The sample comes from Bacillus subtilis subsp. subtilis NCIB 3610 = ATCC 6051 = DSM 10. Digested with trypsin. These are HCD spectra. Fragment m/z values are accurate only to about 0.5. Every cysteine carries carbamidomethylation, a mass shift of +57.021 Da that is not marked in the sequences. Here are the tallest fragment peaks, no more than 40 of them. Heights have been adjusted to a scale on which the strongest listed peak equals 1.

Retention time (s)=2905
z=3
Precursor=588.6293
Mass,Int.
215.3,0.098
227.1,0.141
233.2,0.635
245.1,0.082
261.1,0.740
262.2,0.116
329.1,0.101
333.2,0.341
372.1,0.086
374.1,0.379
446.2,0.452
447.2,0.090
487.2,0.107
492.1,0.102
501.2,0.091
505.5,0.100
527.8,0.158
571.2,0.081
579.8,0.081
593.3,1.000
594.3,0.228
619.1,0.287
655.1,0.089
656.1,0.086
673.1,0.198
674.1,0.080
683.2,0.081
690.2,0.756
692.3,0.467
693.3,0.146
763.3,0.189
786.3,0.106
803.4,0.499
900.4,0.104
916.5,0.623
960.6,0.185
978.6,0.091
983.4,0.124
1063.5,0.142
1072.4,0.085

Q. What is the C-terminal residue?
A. The residue is arginine (R).

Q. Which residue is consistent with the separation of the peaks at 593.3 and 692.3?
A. The interval measures 99.0 and matches valine (V), residue mass 99.1.

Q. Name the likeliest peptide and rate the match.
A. WGQADDIGGTAVFLASR
Posterior probability: 99%

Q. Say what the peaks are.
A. 245.1 is y2-NH3, 333.2 is y3, 372.1 is b3, 446.2 is y4, 447.2 is y4 13C, 492.1 is b10-H2O^2, 501.2 is b10^2, 527.8 is b11-H2O^2, 593.3 is y5, 594.3 is y5 13C, 655.1 is b6-H2O, 673.1 is b6, 674.1 is b6 13C, 692.3 is y6, 693.3 is y6 13C, 763.3 is y7, 786.3 is b7, 900.4 is b9, 978.6 is y10, 983.4 is b10-H2O, 1072.4 is b11

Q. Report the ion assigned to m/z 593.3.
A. For m/z 593.3, the assignment is y5: the last 5 residues (FLASR), charge 1+.

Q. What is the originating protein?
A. 2-dehydro-3-deoxy-D-gluconate 5-dehydrogenase (kduD, P50842), residues 219 to 235.

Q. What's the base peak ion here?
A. m/z 593.3 represents y5, namely the last 5 residues (FLASR), charge 1+.